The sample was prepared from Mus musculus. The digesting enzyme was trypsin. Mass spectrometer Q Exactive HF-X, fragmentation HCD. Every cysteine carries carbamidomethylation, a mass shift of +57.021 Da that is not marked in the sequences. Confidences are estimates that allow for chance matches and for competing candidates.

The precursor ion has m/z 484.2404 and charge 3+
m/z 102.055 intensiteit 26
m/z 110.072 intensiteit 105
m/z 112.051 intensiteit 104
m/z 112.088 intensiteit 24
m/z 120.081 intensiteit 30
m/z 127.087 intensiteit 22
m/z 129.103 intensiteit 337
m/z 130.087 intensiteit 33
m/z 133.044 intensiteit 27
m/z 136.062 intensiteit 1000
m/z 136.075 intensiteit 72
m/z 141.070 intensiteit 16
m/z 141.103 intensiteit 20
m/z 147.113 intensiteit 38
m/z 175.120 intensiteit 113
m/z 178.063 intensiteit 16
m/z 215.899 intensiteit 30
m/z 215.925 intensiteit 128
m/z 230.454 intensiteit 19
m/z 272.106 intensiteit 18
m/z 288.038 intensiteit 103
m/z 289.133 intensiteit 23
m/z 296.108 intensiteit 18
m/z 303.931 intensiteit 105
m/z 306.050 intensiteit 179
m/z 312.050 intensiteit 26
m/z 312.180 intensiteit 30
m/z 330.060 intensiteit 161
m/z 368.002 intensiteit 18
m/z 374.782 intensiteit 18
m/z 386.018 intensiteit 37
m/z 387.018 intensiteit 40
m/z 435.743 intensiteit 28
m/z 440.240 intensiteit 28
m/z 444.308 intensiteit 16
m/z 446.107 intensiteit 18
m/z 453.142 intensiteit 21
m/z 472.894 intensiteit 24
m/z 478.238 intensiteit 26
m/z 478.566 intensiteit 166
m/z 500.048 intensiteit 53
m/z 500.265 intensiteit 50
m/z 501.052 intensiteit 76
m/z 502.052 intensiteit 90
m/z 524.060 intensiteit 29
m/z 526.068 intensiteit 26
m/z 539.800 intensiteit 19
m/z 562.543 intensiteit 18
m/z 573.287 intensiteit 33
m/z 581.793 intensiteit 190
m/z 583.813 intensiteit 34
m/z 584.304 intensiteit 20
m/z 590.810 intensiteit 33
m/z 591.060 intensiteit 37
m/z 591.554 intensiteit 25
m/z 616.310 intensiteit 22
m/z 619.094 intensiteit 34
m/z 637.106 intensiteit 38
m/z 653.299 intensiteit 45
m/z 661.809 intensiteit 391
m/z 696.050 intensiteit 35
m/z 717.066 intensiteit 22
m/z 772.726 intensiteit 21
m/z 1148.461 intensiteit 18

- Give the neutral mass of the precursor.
  1449.699 Da [(m/z − 1.00728) × 3].

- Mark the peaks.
  136.062 = b2-H2O^2 | 661.809 = y10^2 | 581.793 = y9^2 | 478.566 = precursor-NH3^3 | 175.120 = y1 | 110.072 = immonium H | 136.075 = immonium Y | 500.265 = y8^2 | 653.299 = y10-NH3^2 | 573.287 = y9-NH3^2 | 435.743 = y7^2 | 133.044 = immonium C(cam) | 478.238 = precursor-H2O^3 | 102.055 = immonium E | 112.088 = immonium R-NH3 | 289.133 = b2 | 453.142 = int. CYE | 272.106 = b2-NH3 | 444.308 = y3

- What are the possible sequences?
  KCYEMASHLRR (99%)

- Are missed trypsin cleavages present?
  The sequence shows 2: after K1 and R10.

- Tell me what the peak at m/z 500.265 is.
  The peak at m/z 500.265 is the ion y8^2, which here means the last 8 residues (EMASHLRR), charge 2+.

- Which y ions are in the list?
  y1, y3, y7, y8, y9 and y10.

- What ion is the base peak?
  At m/z 136.062: b2-H2O^2, corresponding to the first 2 residues (KC), charge 2+ after loss of water.